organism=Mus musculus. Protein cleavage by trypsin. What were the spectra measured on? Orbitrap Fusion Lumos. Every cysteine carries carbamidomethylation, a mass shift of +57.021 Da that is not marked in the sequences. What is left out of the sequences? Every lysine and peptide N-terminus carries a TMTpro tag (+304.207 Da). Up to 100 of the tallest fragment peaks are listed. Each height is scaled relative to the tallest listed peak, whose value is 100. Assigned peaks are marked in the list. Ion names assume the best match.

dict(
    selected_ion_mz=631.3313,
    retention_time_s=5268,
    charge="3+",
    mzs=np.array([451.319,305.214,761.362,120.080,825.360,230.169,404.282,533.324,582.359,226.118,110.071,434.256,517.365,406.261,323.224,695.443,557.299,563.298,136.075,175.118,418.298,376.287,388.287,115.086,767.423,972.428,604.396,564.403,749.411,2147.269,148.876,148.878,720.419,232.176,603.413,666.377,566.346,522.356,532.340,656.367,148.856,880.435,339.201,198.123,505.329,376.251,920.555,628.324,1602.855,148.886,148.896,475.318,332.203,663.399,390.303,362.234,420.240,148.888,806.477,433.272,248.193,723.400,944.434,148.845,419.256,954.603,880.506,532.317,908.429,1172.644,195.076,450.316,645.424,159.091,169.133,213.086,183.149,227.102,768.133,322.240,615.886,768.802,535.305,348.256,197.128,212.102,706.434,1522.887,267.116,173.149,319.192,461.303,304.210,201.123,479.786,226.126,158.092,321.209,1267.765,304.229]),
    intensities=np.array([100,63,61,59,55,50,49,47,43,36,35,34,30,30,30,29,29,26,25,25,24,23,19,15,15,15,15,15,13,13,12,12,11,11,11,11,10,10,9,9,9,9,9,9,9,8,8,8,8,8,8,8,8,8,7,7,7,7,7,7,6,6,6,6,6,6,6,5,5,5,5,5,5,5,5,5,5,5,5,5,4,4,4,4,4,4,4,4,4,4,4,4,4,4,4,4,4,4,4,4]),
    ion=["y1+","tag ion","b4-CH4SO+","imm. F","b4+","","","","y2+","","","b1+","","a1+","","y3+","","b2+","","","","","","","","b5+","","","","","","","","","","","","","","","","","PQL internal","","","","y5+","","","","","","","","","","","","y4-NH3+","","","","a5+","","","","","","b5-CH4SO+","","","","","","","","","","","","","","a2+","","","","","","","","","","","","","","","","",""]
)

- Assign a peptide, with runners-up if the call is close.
  EEM(+15.99)DFPQLMK, probability 99%

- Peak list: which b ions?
  b1, b2, b4 and b5.